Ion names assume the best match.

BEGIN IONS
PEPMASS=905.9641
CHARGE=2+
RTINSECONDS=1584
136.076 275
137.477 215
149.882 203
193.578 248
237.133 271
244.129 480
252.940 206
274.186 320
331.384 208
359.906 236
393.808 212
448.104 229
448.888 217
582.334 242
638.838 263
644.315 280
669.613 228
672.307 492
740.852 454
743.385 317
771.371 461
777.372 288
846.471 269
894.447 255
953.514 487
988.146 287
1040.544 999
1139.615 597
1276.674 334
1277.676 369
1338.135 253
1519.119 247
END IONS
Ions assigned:
136.08 → imm(Y)
237.13 → internal HV
244.13 → b3+
582.33 → y6+
638.84 → y13++
644.32 → a6+
672.31 → b6+
740.85 → b15++
743.39 → a7+
771.37 → b7+
953.51 → y10+
1040.54 → y11+
1139.62 → y12+
1276.67 → y13+
1277.68 → y13+ iso1
Matches:
1. SGVYQHVSGSQVGGHAIK, probability 90%
Formula: C78H123N25O25
Calculated monoisotopic mass: 1809.9122 Da
Matched intensity: 61%
Protein's organism: Sparus aurata
Order not shown by the fragments: S1-V3, Y4-Q5, G9-V12, G13-H15, A16-K18

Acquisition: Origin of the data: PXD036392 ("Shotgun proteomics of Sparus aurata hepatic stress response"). Sample: Sparus aurata. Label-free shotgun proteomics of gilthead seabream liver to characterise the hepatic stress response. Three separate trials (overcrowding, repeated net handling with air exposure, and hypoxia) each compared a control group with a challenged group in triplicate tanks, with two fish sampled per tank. Experimental condition: material: liver; trial: overcrowding; time: 54 days. Cleavage enzyme: trypsin. Data acquired on Q Exactive.